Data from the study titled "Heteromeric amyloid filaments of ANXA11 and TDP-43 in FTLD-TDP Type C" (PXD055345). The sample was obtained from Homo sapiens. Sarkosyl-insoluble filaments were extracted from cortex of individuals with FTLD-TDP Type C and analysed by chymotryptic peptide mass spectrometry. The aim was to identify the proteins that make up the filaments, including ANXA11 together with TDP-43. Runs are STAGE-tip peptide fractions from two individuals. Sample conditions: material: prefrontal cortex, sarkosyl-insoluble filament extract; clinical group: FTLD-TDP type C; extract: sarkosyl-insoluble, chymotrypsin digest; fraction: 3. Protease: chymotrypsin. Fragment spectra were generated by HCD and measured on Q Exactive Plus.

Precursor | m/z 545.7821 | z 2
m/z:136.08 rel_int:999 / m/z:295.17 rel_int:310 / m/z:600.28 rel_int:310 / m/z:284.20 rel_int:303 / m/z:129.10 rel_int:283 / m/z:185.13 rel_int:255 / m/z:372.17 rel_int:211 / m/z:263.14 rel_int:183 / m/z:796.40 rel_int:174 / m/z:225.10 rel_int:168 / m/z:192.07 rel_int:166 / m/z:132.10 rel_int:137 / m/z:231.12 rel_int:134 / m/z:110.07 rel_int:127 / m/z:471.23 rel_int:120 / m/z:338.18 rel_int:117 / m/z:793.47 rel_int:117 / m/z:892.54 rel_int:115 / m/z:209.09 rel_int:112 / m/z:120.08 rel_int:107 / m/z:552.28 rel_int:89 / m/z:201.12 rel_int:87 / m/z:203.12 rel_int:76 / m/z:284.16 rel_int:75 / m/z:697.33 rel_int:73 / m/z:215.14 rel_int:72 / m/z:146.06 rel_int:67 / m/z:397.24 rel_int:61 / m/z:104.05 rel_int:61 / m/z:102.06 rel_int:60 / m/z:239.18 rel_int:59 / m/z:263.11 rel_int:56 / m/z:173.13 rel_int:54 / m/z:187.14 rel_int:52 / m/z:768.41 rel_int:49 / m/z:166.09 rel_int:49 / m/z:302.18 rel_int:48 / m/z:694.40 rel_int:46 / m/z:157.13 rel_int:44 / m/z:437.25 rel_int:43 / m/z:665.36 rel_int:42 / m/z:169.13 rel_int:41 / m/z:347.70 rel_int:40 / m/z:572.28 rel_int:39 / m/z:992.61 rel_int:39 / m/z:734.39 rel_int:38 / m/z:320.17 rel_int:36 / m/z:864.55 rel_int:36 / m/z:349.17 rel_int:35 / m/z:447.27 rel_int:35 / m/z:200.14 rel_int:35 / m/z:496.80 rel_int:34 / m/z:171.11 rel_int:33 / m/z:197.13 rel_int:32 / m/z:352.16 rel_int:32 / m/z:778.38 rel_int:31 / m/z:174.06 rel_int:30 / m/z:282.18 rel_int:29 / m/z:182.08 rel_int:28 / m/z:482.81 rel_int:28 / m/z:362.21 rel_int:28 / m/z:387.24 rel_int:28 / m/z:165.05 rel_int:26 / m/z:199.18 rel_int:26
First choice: SHFVEPVYL [99%]
Mods: none
Molecular formula: C53H75N11O14
Monoisotopic mass: 1089.5495 Da
Error: +0.1 ppm
Matched intensity: 46%
Source protein: Double-stranded RNA-specific editase B2 (ADARB2, Q9NS39)
Species: Homo sapiens
Order not shown by the fragments: S1-H2
Fragment annotation:
y1: 132.10
y2: 295.17
b2: 225.10
b3: 372.17
b4: 471.23
b5: 600.28
b6: 697.33
b6++: 349.17
b7: 796.40
a5: 572.28
a7: 768.41
internal PV-CO: 169.13
internal PV: 197.13
Imm-E: 102.06
Imm-H: 110.07
Imm-F: 120.08
Imm-Y: 136.08